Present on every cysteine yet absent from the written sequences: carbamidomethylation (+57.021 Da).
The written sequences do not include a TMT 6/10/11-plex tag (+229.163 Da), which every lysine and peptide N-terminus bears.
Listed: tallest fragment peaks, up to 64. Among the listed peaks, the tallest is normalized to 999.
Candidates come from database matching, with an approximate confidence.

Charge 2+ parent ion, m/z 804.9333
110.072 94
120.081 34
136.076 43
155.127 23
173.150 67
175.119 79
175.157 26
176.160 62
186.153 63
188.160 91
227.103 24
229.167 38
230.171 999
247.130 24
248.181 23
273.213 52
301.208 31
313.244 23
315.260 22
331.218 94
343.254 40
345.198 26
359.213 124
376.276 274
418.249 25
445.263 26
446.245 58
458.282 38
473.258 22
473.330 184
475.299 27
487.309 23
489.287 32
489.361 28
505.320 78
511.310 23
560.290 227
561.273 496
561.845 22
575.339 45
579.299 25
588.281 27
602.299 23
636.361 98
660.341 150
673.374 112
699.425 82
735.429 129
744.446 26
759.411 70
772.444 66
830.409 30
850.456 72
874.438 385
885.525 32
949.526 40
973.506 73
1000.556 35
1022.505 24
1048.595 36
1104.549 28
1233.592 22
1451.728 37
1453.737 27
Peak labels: y1 at 376.28, y2 at 505.32, y3 at 636.36, y4 at 735.43, y5 at 850.46, y6 at 949.53, y7 at 1048.60, b1 at 359.21, b2 at 446.25, b3 at 561.27, b4 at 660.34, b5 at 759.41, b6 at 874.44, b7 at 973.51, b8 at 1104.55, b9 at 1233.59, y2-H2O at 487.31, a1 at 331.22, a2 at 418.25, whole tag at 230.17
ID: ESDVVDVMEK
Estimated confidence: near certain
Also possible: -
Mods: only the fixed ones | Molecular formula: C63[13C]8H119N13[15N]2O24S | Theoretical neutral mass: 1607.8482 Da | Explained intensity: 61% | Bond coverage: 9 of 9 | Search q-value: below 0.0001 | Protein match: Sorbin and SH3 domain-containing protein 2 (Sorbs2, Q3UTJ2) | Protein's organism: Mus musculus

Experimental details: Taxonomy: Mus musculus. Sample details: material: skeletal muscle. The protease here was trypsin. Instrument of acquisition: Q Exactive HF.